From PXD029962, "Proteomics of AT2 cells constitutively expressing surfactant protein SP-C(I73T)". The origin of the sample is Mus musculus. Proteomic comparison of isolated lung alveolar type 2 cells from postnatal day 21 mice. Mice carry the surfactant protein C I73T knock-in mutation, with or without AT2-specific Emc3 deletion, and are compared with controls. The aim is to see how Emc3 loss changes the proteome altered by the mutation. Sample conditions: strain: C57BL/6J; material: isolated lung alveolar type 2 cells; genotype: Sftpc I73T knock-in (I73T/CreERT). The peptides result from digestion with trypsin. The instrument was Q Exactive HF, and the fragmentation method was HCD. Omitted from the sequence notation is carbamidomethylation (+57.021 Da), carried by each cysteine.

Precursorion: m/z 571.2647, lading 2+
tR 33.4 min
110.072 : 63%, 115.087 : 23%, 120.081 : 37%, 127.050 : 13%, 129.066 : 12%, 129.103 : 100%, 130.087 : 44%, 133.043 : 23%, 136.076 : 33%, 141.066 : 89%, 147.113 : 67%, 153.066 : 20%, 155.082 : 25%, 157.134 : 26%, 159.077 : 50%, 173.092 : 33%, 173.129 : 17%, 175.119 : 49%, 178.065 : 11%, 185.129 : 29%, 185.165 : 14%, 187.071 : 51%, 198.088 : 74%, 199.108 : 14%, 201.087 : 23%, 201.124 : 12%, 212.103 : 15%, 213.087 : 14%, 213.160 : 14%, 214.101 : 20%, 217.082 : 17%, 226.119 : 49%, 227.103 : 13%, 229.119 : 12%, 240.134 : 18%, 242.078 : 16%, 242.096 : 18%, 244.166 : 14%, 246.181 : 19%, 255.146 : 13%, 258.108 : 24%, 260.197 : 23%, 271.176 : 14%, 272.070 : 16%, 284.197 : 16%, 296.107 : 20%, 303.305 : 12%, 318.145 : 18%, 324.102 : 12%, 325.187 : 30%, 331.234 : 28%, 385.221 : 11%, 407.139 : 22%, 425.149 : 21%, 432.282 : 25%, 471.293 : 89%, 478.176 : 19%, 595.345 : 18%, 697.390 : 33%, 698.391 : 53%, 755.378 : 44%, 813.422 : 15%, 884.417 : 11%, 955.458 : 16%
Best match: ADAECYTALK
Estimated probability: 99%
PTMs: only the fixed ones; Elemental formula: C48H76N12O18S; Calculated mass: 1140.5121 Da; Share of listed intensity explained: 33%; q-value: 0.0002; Protein: Erlin-2 (Erlin2, Q8BFZ9); Location: 258-267; Organism: Mus musculus; Measured neutral mass: 1140.515 Da; Residues whose order the peaks leave open: A1-D2
Marked peaks: 147.113 y1, 260.197 y2, 331.234 y3, 432.282 y4, 595.345 y5, 755.378 y6, 884.417 y7, 955.458 y8, 187.071 b2, 258.108 b3, 129.103 y1-18, 130.087 y1-17, 159.077 a2, 407.139 internal CYT-18, 425.149 internal CYT, 133.043 immonium C(cam), 136.076 immonium Y